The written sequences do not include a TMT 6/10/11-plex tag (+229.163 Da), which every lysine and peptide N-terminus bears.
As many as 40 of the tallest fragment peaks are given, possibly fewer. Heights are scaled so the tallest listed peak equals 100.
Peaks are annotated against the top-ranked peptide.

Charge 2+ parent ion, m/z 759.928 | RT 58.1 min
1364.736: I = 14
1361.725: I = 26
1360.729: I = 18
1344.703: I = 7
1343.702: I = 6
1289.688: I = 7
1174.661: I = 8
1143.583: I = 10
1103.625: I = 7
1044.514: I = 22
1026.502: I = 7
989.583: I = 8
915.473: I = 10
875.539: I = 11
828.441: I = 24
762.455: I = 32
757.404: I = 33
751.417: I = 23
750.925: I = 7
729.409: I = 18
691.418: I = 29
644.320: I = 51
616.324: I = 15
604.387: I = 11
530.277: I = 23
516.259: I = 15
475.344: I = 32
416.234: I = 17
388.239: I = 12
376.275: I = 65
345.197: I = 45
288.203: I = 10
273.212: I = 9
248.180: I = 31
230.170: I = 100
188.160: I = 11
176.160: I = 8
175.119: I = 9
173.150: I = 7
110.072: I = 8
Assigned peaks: 230.17 -> tag ion; 376.28 -> y1; 644.32 -> b4; 345.20 -> b1; 757.40 -> b5; 762.46 -> y5; 475.34 -> y2; 691.42 -> y4; 828.44 -> b6; 751.42 -> precursor-NH3^2; 530.28 -> b3; 1044.51 -> b8; 729.41 -> a5; 416.23 -> b2; 616.32 -> a4; 388.24 -> a2; 875.54 -> y6; 604.39 -> y3; 915.47 -> b7; 1143.58 -> b9; 1174.66 -> y9; 989.58 -> y7; 750.93 -> precursor-H2O^2; 1026.50 -> b8-H2O; 1103.63 -> y8
Call: DANNLASEVK
Confidence: 99%
Next best: none found
Matched intensity: 77%; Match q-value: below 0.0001; Protein: Nebulin (NEB, F6U1P4); Protein's organism: Equus caballus; Stretches of unproven order: none

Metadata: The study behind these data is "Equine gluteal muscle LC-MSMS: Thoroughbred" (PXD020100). The sample originates from Equus caballus. The protein sample was treated with trypsin for digestion. Recorded on Q Exactive HF.